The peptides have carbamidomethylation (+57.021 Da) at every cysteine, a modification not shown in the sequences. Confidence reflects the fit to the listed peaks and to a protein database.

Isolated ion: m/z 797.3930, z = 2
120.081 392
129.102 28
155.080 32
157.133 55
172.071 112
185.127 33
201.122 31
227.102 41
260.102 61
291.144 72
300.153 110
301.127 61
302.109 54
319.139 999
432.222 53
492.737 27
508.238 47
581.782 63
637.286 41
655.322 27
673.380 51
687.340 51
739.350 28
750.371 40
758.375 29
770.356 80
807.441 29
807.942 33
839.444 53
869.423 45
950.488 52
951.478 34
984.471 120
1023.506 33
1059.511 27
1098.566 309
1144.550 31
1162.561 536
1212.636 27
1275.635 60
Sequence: NGFIPDSLLEDVM(+15.99)K 0.99
Modified residues: oxidation on M13
Calculated mass: 1592.7756 Da
Explained intensity: 74%
Bond coverage: 7 of 13
Protein match: Ubiquitin carboxyl-terminal hydrolase MINDY-3 (MINDY3, Q9H8M7)
Position in protein: 320-333
Observed mass: 1592.771 Da
Order not fixed by the main ion series: N1-G2, P5-D6, S7-L8, D11-K14
Marked peaks:
| m/z | ion |
|---|---|
| 120.081 | immonium F |
| 129.102 | y1-H2O |
| 172.071 | b2 |
| 201.122 | internal-SL |
| 291.144 | a3 |
| 301.127 | b3-H2O |
| 302.109 | b3-NH3 |
| 319.139 | b3 |
| 432.222 | b4 |
| 508.238 | y4 |
| 581.782 | y10++ |
| 637.286 | y5 |
| 750.371 | y6 |
| 950.488 | y8 |
| 1098.566 | y10-CH4SO |
| 1144.550 | y10-H2O |
| 1162.561 | y10 |
| 1275.635 | y11 |

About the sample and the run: Organism: Homo sapiens. Fragmentation technique: HCD.